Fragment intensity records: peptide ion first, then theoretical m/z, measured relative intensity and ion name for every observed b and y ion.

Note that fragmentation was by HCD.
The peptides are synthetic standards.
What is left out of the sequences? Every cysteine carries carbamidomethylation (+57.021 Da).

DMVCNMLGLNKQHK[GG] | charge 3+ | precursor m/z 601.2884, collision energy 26
247.075 <41>(b2)  261.156 <6>(y1)  346.143 <8>(b3)
384.709 <1>(y5(2+))  398.215 <4>(y2)  469.762 <4>(y7(2+))
526.304 <4>(y8(2+))  591.824 <6>(y9(2+))  648.846 <23>(y10(2+))
654.368 <2>(y4)  728.861 <100>(y11(2+))  768.411 <3>(y5)
778.395 <88>(y12(2+))  881.495 <2>(y6)  938.517 <8>(y7)
1051.601 <3>(y8)  1182.641 <1>(y9)

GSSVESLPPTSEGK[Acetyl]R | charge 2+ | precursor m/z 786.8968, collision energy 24
331.161 <1>(b4)  457.241 <7>(y8(2+))  460.204 <2>(b5)
531.289 <1>(y4)  547.236 <2>(b6)  660.320 <12>(b7)
816.421 <4>(y7)  913.474 <100>(y8)  1026.558 <4>(y9)
1113.590 <7>(y10)  1242.632 <5>(y11)

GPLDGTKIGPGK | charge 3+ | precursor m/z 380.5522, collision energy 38
147.113 <19>(y1)  155.081 <69>(b2)  204.134 <23>(y2)
268.166 <4>(b3)  300.197 <3>(y6(2+))  301.187 <52>(y3)
350.721 <2>(y7(2+))  358.208 <100>(y4)  379.232 <8>(y8(2+))
383.193 <5>(b4)  436.745 <6>(y9(2+))  471.293 <39>(y5)
493.287 <1>(y10(2+))  497.272 <14>(b11(2+))  599.388 <13>(y6)
700.435 <4>(y7)  757.457 <11>(y8)  872.484 <9>(y9)

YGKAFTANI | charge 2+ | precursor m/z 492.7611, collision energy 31
132.102 <96>(y1)  221.092 <16>(b2)  246.145 <94>(y2)
317.182 <6>(y3)  334.674 <9>(b6(2+))  349.187 <23>(b3)
370.192 <11>(b7(2+))  418.230 <6>(y4)  420.224 <40>(b4)
427.214 <18>(b8(2+))  565.298 <2>(y5)  567.293 <42>(b5)
668.340 <45>(b6)  739.377 <100>(b7)  764.430 <6>(y7)
821.452 <21>(y8)  853.420 <68>(b8)